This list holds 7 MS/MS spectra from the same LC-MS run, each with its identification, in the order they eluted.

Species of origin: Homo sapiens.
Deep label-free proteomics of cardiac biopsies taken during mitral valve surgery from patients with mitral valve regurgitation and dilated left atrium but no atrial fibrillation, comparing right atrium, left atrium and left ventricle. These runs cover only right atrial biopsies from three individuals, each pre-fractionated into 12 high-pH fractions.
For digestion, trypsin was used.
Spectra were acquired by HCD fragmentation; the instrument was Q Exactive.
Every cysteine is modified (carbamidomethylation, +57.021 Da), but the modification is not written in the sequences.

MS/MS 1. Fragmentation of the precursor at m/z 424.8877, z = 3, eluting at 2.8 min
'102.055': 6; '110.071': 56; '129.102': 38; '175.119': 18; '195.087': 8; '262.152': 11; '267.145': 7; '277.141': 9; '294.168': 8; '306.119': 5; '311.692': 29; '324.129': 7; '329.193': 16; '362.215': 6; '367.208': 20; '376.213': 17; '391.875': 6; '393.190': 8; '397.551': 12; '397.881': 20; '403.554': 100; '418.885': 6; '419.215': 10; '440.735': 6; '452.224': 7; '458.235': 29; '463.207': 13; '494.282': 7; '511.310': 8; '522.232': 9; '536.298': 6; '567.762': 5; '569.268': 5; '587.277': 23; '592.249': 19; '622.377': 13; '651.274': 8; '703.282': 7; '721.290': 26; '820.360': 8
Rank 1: HRISKEEAM(ox)R (confidence 99%)
Calculated monoisotopic mass: 1271.6405 Da; Precursor mass error: +0.6 ppm; Protein match: Large ribosomal subunit protein uL5 (RPL11, P62913); Protein positions: 155-164; Protein's organism: Homo sapiens; Precursor neutral mass: 1271.641 Da
Fragment ions:
ion	m/z
y1	175.12
y3	393.19
y4	522.23
y5	651.27
b2	294.17
b4	494.28
b5	622.38
b5 2+	311.69
b6 2+	376.21
b7 2+	440.74
y3-CH4SO	329.19
y4-CH4SO	458.24
y5-CH4SO	587.28
b2-NH3	277.14
b6-H2O 2+	367.21
parent-CH4SO 3+	403.55
parent-H2O 3+	418.89
parent-NH3 3+	419.22
immonium E	102.06
immonium H	110.07

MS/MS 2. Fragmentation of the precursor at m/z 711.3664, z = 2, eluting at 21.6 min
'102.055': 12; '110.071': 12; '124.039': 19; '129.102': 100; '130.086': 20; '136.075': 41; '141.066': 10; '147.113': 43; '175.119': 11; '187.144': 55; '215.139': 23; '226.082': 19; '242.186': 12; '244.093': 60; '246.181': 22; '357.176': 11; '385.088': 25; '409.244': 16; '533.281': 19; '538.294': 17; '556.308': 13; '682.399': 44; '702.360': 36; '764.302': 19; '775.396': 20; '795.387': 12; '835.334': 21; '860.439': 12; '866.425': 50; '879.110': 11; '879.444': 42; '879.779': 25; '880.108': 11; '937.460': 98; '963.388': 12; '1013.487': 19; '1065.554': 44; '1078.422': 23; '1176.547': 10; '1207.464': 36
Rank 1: ENLKAAQEEYVK (confidence 99%)
Calculated monoisotopic mass: 1420.7198 Da; Precursor mass error: -1.1 ppm; Protein match: Fructose-bisphosphate aldolase A (ALDOA, P04075); Protein positions: 319-330; Protein's organism: Homo sapiens; Precursor neutral mass: 1420.718 Da
Fragment ions:
ion	m/z
y1	147.11
y2	246.18
y3	409.24
y6	795.39
y7	866.43
y8	937.46
y9	1065.55
y9 2+	533.28
b2	244.09
b3	357.18
b5	556.31
b9	1013.49
b10	1176.55
y1-H2O	129.10
y1-NH3	130.09
b2-H2O	226.08
a1	102.06
parent-H2O 2+	702.36
internal LK	242.19
immonium Y	136.08

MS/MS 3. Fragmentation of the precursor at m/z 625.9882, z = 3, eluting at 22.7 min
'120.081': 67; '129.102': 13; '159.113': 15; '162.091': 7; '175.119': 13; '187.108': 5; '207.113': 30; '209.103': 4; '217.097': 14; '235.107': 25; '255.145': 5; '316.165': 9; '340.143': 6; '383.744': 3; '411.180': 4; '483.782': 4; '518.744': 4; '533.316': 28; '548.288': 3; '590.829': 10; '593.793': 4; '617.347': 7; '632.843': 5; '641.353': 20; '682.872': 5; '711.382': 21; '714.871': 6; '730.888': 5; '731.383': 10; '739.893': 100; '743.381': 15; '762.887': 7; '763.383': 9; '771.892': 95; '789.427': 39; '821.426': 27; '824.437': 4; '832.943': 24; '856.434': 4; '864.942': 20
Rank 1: FSVGGM(ox)TDVAEIKGHRR (confidence 99%)
Calculated monoisotopic mass: 1874.9421 Da; Precursor mass error: +0.3 ppm; Protein match: Lon protease homolog, mitochondrial (LONP1, P36776); Protein positions: 547-563; Protein's organism: Homo sapiens; Precursor neutral mass: 1874.943 Da
Fragment ions:
ion	m/z
y1	175.12
y6 2+	383.74
y8 2+	483.78
y9 2+	533.32
y10 2+	590.83
y11 2+	641.35
y12 2+	714.87
y13 2+	743.38
y14 2+	771.89
y15 2+	821.43
y16 2+	864.94
b2	235.11
y11-NH3 2+	632.84
y12-CH4SO 2+	682.87
y13-CH4SO 2+	711.38
y14-CH4SO 2+	739.89
y14-H2O 2+	762.89
y14-NH3 2+	763.38
y15-CH4SO 2+	789.43
y16-CH4SO 2+	832.94
y16-NH3 2+	856.43
b2-H2O	217.10
b3-H2O	316.17
a2	207.11
internal SV-CO	159.11
internal SV	187.11
immonium F	120.08

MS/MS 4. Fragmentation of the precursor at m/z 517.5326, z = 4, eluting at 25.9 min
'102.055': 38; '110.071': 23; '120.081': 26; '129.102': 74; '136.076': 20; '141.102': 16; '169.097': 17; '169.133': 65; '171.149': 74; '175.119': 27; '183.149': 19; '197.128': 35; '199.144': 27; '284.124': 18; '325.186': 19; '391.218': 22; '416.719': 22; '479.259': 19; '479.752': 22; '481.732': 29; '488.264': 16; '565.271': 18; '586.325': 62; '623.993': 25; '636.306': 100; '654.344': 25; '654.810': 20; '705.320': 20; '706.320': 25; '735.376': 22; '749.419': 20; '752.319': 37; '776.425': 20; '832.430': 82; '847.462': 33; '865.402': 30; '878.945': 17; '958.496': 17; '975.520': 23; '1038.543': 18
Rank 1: EKLPGELEPVQATQNKTGK (confidence 90%)
Calculated monoisotopic mass: 2066.1008 Da; Precursor mass error: +0.2 ppm; Protein match: Eukaryotic translation initiation factor 3 subunit G (EIF3G, O75821); Protein positions: 194-212; Protein's organism: Homo sapiens; Precursor neutral mass: 2066.101 Da
Fragment ions:
ion	m/z
y7	776.43
y8	847.46
y9	975.52
y9 2+	488.26
y11 2+	586.33
y11 3+	391.22
b6	654.34
y1-H2O	129.10
y9-NH3	958.50
y9-H2O 2+	479.26
y9-NH3 2+	479.75
b7-H2O	749.42
a1	102.06
internal PGE	284.12
internal PVQ	325.19

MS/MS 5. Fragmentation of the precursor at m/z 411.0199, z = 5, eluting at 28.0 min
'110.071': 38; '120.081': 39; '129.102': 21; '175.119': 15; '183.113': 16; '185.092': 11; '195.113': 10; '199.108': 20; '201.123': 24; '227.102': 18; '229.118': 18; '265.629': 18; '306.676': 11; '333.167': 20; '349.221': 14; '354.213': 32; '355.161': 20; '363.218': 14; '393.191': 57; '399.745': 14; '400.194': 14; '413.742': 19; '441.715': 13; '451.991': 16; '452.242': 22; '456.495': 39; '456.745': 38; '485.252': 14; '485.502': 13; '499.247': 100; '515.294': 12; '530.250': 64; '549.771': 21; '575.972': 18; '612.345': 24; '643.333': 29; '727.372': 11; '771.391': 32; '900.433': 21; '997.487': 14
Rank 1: IDPTREKLTPEQLHSMR (confidence 99%)
Calculated monoisotopic mass: 2050.0630 Da; Precursor mass error: +0.1 ppm; Protein match: Cytochrome c oxidase assembly factor 3 homolog, mitochondrial (COA3, Q9Y2R0); Protein positions: 23-39; Protein's organism: Homo sapiens; Precursor neutral mass: 2050.063 Da
Fragment ions:
ion	m/z
y1	175.12
y3	393.19
y4	530.25
y4 2+	265.63
y5	643.33
y6	771.39
y7	900.43
y8	997.49
y8 2+	499.25
y8 3+	333.17
y9 2+	549.77
y14 3+	575.97
b2	229.12
y7-H2O 2+	441.72
a2	201.12
internal PT	199.11
internal PE	227.10
internal PEQ	355.16
internal TREK	515.29
internal PTREK	612.35
immonium H	110.07

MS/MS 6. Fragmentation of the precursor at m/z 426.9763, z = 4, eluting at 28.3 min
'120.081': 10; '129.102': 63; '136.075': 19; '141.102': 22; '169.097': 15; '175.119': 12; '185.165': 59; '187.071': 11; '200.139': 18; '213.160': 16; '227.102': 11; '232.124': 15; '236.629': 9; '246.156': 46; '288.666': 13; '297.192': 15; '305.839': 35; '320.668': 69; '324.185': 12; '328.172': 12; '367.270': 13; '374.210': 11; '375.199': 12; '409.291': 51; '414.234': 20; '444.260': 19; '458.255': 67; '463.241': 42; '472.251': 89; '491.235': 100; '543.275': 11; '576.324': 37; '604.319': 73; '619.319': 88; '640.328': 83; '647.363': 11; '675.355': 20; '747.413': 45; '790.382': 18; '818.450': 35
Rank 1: NRGYLADPAKFPEAR (confidence 99%)
Calculated monoisotopic mass: 1703.8744 Da; Precursor mass error: +1.0 ppm; Protein match: Large ribosomal subunit protein uL15m (MRPL15, Q9P015); Protein positions: 219-233; Protein's organism: Homo sapiens; Precursor neutral mass: 1703.876 Da
Fragment ions:
ion	m/z
y1	175.12
y2	246.16
y3	375.20
y4	472.25
y4 2+	236.63
y5	619.32
y6	747.41
y6 2+	374.21
y7	818.45
y8 2+	458.26
y8 3+	305.84
b3	328.17
b4	491.24
b5	604.32
b6	675.36
b7	790.38
a4	463.24
a5	576.32
a6	647.36
internal PA-CO	141.10
internal PA	169.10
internal AD	187.07
internal AK	200.14
internal PE	227.10
internal PAK	297.19
internal PAKF	444.26
immonium F	120.08
immonium Y	136.08

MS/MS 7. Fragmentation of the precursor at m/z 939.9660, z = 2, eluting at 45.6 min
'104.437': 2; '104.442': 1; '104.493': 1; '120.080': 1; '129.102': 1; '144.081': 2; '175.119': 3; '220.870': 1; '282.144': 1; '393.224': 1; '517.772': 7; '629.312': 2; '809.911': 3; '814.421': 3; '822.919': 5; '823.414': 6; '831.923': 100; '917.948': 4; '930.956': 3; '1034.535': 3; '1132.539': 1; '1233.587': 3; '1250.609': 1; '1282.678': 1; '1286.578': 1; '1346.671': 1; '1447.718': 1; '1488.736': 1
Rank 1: TDPTTLTDEEINRFAR (confidence 90%)
Calculated monoisotopic mass: 1877.9119 Da; Precursor mass error: +2.9 ppm; Protein match: C-1-tetrahydrofolate synthase, cytoplasmic (MTHFD1, P11586); Protein positions: 505-520; Protein's organism: Homo sapiens; Precursor neutral mass: 1877.917 Da
Fragment ions:
ion	m/z
y1	175.12
y3	393.22
y8	1034.54
y8 2+	517.77
y10	1250.61
y14 2+	831.92
b6	629.31
y9-NH3	1132.54
y10-NH3	1233.59
y11-NH3	1346.67
y12-NH3	1447.72
y14-H2O 2+	822.92
y14-NH3 2+	823.41
parent-H2O 2+	930.96
immonium F	120.08